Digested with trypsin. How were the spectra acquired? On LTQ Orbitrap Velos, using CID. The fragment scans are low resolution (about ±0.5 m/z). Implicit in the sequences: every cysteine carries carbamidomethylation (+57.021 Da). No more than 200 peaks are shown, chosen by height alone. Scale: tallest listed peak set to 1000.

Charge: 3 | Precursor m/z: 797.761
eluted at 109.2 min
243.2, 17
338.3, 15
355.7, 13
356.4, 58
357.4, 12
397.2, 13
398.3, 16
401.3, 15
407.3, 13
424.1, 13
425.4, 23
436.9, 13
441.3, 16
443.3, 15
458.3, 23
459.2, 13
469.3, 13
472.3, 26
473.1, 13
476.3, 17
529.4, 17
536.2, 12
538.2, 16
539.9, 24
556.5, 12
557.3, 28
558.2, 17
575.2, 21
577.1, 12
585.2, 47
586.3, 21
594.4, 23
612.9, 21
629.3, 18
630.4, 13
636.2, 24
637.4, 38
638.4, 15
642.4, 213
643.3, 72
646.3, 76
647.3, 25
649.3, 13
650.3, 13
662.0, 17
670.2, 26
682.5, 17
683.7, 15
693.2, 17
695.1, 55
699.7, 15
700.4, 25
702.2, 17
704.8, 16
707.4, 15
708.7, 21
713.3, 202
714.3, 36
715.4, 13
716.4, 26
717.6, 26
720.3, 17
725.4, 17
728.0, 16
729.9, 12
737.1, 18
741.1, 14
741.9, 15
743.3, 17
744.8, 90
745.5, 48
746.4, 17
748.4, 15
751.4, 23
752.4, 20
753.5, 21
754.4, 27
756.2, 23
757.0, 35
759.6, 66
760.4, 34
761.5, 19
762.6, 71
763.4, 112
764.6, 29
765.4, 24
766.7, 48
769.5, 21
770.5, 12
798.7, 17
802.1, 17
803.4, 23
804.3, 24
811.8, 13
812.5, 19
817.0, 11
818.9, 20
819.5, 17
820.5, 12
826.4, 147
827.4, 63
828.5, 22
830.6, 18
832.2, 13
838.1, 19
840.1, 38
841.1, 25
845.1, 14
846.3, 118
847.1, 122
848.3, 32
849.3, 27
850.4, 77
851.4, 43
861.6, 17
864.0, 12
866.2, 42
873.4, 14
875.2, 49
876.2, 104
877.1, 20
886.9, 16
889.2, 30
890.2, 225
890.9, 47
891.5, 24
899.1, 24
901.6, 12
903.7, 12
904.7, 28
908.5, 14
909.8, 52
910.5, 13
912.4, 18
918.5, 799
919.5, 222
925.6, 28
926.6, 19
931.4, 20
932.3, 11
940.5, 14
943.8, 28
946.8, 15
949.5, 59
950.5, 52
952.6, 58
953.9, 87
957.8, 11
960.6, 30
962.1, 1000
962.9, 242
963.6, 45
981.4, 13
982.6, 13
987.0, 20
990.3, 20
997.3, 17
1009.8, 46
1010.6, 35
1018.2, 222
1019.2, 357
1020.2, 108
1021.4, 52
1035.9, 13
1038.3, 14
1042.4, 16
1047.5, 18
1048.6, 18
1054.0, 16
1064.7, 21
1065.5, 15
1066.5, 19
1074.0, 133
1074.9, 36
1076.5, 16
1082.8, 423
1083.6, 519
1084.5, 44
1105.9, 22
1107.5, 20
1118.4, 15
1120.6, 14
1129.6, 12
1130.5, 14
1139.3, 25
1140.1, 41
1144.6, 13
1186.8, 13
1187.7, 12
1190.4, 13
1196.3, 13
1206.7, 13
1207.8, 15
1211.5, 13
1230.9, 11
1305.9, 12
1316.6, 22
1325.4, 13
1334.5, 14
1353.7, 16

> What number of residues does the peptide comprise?
It has 22 residues.

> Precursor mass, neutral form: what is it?
Evaluating 3 × (m/z − 1.00728) gives 2390.261 Da.

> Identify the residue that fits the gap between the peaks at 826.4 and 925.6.
That is a gap of 99.2, so it matches valine (V) (residue mass 99.1).

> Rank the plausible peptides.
{"ILELSGSSSEDSEK(+4.03)VIAGLYQR(+6.02)": "99%"}

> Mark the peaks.
y3 +YQR(+6.02) at 472.3; y5 +GL at 642.4; y6 +A at 713.3; y7 +I at 826.4; y8 +V at 925.6; y11 2+ +SEK(+4.03) at 637.4; y15 2+ at 846.3; y16 2+ +S at 890.2; y17 2+ +G at 918.5; y18 2+ +S at 962.1; y19 2+ +L at 1018.2; y20 2+ +E at 1082.8; b7 at 700.4; b19 2+ at 960.6; y20-H2O 2+ at 1074.0; y5 M+1 at 643.3; y6 M+1 at 714.3; y7 M+1 at 827.4; y8 M+1 at 926.6

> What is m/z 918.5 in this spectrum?
m/z 918.5 represents y17 2+, namely the last 17 residues (GSSSEDSEKVIAGLYQR), charge 2+.

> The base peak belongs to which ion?
You are looking at y18 2+ at m/z 962.1, which corresponds to the last 18 residues (SGSSSEDSEKVIAGLYQR), charge 2+.

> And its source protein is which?
DNA-dependent protein kinase catalytic subunit (PRKDC, P78527), residues 3359 to 3380.